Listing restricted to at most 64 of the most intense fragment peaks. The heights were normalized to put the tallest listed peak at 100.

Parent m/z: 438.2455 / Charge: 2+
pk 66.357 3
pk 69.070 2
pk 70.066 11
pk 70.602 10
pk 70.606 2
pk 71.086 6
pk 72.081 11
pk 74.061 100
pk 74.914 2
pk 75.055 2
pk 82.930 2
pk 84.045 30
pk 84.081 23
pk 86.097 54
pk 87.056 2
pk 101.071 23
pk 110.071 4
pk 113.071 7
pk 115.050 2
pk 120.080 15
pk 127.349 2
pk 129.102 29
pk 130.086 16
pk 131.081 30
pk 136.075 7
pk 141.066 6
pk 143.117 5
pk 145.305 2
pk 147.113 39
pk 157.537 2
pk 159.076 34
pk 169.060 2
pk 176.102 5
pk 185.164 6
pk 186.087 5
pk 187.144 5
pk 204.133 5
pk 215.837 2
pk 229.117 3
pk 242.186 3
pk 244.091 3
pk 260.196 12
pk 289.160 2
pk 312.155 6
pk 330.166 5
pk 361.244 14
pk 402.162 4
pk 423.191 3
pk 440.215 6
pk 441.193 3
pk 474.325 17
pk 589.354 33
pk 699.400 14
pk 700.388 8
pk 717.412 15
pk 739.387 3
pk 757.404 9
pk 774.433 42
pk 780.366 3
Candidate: TGQDLTIK
Match probability: 99%
Monoisotopic mass: 874.4760 Da; Error: +0.5 ppm; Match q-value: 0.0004; Protein: YceI-like domain-containing protein (SAMN05444388_101123, A0A1M5FVS6); Residues: 175-182; Protein's organism: Flavobacterium johnsoniae; Precursor neutral mass: 874.476 Da
Peak labels: a1 74.061, immonium Q-NH3 84.045, immonium K-NH3 84.081, immonium L/I 86.097, immonium Q 101.071, y1-H2O 129.102, y1-NH3 130.086, a2 131.081, b2-H2O 141.066, y1 147.113, b2 159.076, internal-GQ 186.087, internal-DL 229.117, y2-H2O 242.186, internal-QD 244.091, y2 260.196, internal-DLT-H2O 312.155, internal-DLT 330.166, y3 361.244, b4 402.162, y4 474.325, y5 589.354, y6-H2O 699.400, y6-NH3 700.388, y6 717.412, y7-NH3 757.404, y7 774.433

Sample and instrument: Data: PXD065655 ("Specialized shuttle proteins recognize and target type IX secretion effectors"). Species: Flavobacterium johnsoniae. Sample details: strain: CJ1827 (streptomycin-resistant derivative of ATCC 17061); material: cell lysate; medium: Casitone Yeast Extract (CYE); extract: anti-GFP co-immunoprecipitation after DSSO cross-linking. For digestion, trypsin was used. The instrument was Q Exactive Plus. Multiply charged fragments may be listed at their singly charged m/z, since the data were charge-deconvoluted.